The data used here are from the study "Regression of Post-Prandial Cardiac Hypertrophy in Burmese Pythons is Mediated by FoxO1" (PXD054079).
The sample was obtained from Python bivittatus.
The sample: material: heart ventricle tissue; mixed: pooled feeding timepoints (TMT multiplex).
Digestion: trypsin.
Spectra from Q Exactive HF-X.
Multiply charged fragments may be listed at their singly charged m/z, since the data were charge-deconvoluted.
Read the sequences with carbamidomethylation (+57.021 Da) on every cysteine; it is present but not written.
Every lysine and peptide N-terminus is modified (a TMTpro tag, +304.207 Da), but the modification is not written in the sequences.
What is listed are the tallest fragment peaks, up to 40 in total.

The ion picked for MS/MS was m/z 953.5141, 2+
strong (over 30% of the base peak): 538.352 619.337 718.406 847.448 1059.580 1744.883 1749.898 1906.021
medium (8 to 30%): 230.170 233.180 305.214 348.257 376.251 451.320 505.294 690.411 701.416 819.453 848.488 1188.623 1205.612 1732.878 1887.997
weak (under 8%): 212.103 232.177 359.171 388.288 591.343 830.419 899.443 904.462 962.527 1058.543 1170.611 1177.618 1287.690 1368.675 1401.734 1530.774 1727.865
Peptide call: AENVEPNFYSK
Certainty: 0.99
Runners-up: -
PTMs: only the fixed ones
Molecular formula: C74[13C]14H134N16[15N]4O26
Precursor mass error: +0.4 ppm
Matched intensity: 77%
Observed mass: 1905.014 Da
Stretches of unproven order: none
Marked peaks: 1906.02 (p) | 1059.58 (y6) | 847.45 (b5) | 619.34 (b3) | 718.41 (b4) | 538.35 (y2) | 376.25 (b1) | 451.32 (y1) | 701.42 (y3) | 505.29 (b2) | 305.21 (tag ion) | 1188.62 (y7) | 690.41 (a4) | 819.45 (a5) | 348.26 (a1) | 1205.61 (b8) | 848.49 (y4) | 1170.61 (y7-H2O) | 1368.68 (b9) | 1058.54 (b7) | 830.42 (b5-NH3) | 359.17 (internal PNF) | 962.53 (y5) | 1401.73 (y9) | 1287.69 (y8) | 212.10 (internal PN) | 1177.62 (a8) | 1530.77 (y10) | 591.34 (a3)